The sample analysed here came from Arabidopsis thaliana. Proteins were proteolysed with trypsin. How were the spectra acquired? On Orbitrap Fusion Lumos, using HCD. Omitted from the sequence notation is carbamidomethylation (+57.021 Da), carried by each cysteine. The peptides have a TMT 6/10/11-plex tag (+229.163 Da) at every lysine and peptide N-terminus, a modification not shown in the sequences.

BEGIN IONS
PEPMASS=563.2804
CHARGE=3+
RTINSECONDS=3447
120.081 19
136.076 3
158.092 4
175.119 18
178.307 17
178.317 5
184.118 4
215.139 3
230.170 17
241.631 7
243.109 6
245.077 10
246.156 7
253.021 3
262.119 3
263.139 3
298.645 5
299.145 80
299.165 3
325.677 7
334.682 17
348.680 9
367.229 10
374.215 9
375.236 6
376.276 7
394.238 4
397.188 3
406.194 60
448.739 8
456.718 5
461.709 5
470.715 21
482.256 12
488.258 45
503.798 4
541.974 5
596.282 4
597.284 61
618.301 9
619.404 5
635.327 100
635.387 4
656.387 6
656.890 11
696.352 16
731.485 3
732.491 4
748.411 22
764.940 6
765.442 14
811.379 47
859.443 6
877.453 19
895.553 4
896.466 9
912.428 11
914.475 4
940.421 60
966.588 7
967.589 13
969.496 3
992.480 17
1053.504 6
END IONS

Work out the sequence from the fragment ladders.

The precursor's neutral mass is 1686.819 Da, given m/z 563.2804 and charge 3+.

With water plus a proton (19.018) as the starting point, the y ladder from the C-terminus reads:
y1 175.119: +156.101 = R
y2 246.156: +71.037 = A
y3 374.215: +128.059 = Q
y4 488.258: +114.043 = N
y5 635.327: +147.069 = F
y6 748.411: +113.084 = L/I
y7 877.453: +129.042 = E
y8 992.480: +115.027 = D
Spacing between the final y ion and MH+: 695.35 = a stretch of undetermined residues

b series read N-terminus first; origin at a proton (1.007):
b1 367.229: +366.222 = H with the terminal +229.16
b2 482.256: +115.027 = D
b3 597.284: +115.028 = D
b4 696.352: +99.068 = V
b5 811.379: +115.027 = D
b6 940.421: +129.042 = E
b7 1053.504: +113.083 = L/I

Peptide match HDDVDEIFNQAR; calc. mass 1686.816 Da. The mass differences alone cannot distinguish L from I.

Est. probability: 0.99
Assigned peaks: 175.119 is y1, 246.156 is y2, 374.215 is y3, 488.258 is y4, 635.327 is y5, 748.411 is y6, 877.453 is y7, 992.480 is y8, 367.229 is b1, 184.118 is b1^2+, 482.256 is b2, 241.631 is b2^2+, 597.284 is b3, 299.145 is b3^2+, 696.352 is b4, 348.680 is b4^2+, 811.379 is b5, 406.194 is b5^2+, 940.421 is b6, 470.715 is b6^2+, 1053.504 is b7, 158.092 is y1-NH3, 618.301 is y5-NH3, 859.443 is y7-H2O, 397.188 is b5-H2O^2+, 461.709 is b6-H2O^2+, 912.428 is a6, 243.109 is internal NQ, 245.077 is internal DE, 262.119 is internal FN, 120.081 is Imm-F, 230.170 is tag ion